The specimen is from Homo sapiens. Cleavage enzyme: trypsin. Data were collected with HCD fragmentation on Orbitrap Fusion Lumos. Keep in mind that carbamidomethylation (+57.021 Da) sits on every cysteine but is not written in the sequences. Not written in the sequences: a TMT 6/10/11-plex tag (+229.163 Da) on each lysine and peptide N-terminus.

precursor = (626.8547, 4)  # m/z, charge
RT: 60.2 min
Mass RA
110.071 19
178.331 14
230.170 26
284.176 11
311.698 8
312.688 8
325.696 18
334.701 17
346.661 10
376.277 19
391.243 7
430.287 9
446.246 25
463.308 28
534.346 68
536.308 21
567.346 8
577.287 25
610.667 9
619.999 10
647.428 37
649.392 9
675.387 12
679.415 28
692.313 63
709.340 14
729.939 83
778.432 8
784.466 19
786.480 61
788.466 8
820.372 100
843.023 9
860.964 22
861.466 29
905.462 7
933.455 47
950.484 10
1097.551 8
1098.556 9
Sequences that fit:
1. TDMDQIITSKEHLASK, 99%
Modified residues: only the fixed ones; Elemental formula: C100[13C]12H189N24[15N]3O34S; Protein's organism: Homo sapiens; Order not shown by the fragments: T1-D2, S9-E11
Ions assigned: b5+ (820.372) | y9++ (729.939) | y3+ (534.346) | b4+ (692.313) | y10++ (786.480) | b6+ (933.455) | y4+ (647.428) | b11++ 13C (861.466) | y8++ (679.415) | y2+ (463.308) | whole tag (230.170) | b2+ (446.246) | b3+ (577.287) | b11++ (860.964) | immonium H (110.071) | y1+ (376.277) | int TSKE (675.387) | b12+++ (619.999) | y11++ (843.023) | a6+ (905.462)